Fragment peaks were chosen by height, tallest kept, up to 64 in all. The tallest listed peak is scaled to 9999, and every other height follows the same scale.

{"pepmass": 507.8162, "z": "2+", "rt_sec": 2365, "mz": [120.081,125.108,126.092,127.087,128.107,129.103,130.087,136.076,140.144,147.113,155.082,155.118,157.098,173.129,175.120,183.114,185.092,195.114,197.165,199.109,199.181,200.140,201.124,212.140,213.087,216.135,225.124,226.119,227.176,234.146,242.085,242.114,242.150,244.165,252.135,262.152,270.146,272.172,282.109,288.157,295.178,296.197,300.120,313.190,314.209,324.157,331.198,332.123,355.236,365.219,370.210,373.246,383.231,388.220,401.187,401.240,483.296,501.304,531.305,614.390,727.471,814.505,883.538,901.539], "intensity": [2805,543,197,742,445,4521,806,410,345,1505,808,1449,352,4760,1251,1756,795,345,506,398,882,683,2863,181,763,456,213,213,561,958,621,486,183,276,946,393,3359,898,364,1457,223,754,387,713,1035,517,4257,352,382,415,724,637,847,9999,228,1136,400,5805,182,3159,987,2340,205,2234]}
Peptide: LSSLIIGPSK
Confidence: confident, 99%
Competing matches: none found
Modifications: none
Molecular formula: C46H83N11O14
Calculated mass: 1013.6121 Da
Intensity explained: 79%
Backbone bonds with an ion: 9 of 9
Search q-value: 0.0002
Source protein: La-related protein 4B (LARP4B, Q92615)
Position in protein: 554-563
Neutral mass: 1013.618 Da
Order not fixed by the main ion series: none
Annotation: 127.087 is GP-CO internal, 129.103 is y1-H2O, 130.087 is y1-NH3, 147.113 is y1, 155.082 is GP internal, 157.098 is PS-CO internal, 173.129 is a2, 183.114 is b2-H2O, 185.092 is PS internal, 199.181 is LI-CO internal, 201.124 is b2, 216.135 is y2-H2O, 227.176 is LI internal, 234.146 is y2, 242.114 is GPS internal, 242.150 is y5-H2O^2, 270.146 is b3-H2O, 288.157 is b3, 296.197 is SLI-H2O internal, 313.190 is y3-H2O, 314.209 is SLI internal, 331.198 is y3, 355.236 is y7-H2O^2, 370.210 is y4-H2O, 373.246 is a4, 383.231 is b4-H2O, 388.220 is y4, 401.240 is b4, 483.296 is y5-H2O, 501.304 is y5, 614.390 is y6, 727.471 is y7, 814.505 is y8, 901.539 is y9

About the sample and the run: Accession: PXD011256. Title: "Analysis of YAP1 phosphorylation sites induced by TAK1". The material is from Homo sapiens. Conditions of this sample: strain: HEK293T; material: cells; genotype: Flag-YAP with HA-TAK1 kinase-dead overexpression; extract: anti-Flag immunoprecipitate (YAP). enzyme=trypsin. Mass spectrometer: LTQ Orbitrap Elite. Fragmentation method: HCD.